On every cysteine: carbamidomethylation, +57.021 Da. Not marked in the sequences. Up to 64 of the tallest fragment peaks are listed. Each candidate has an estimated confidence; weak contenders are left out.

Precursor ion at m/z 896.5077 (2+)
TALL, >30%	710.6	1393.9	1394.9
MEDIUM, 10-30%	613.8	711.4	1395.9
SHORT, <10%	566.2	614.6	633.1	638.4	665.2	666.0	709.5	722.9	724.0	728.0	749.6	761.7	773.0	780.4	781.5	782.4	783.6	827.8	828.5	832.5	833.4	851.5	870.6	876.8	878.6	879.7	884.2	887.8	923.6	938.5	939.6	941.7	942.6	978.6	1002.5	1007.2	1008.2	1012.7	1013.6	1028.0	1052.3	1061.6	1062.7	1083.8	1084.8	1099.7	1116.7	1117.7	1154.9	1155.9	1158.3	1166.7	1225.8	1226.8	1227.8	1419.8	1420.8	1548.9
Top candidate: AGAAKPAAAAAATVAAAAAAPK - 99%
Formula: C78H134N24O24; Mass error: +0.3 ppm; Share of listed intensity explained: 29%
Annotation: y15++ 613.8, b8 638.4, b9 709.5, b11 851.5, y10 870.6, y11-H2O 923.6, y11 941.7, y12 1012.7, y12 isotope 1013.6, y13 1083.8, y14 1154.9, y14 isotope 1155.9, y15 1225.8, y17 1393.9, y17 isotope 1394.9, b20 1548.9

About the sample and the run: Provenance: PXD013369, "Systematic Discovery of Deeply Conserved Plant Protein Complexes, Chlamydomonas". Organism(s): Chlamydomonas reinhardtii. Sample details: run type: fraction series; strain: UTEX 2337 (cell wall-less); material: whole cells; extract: nuclear extract (CelLytic PN kit); method: size exclusion fractionation (BioSep-SEC-s4000), Orbitrap Fusion; fraction: 27. Peptides were generated by digestion with trypsin. Expect fragment mass errors of up to 0.5 m/z.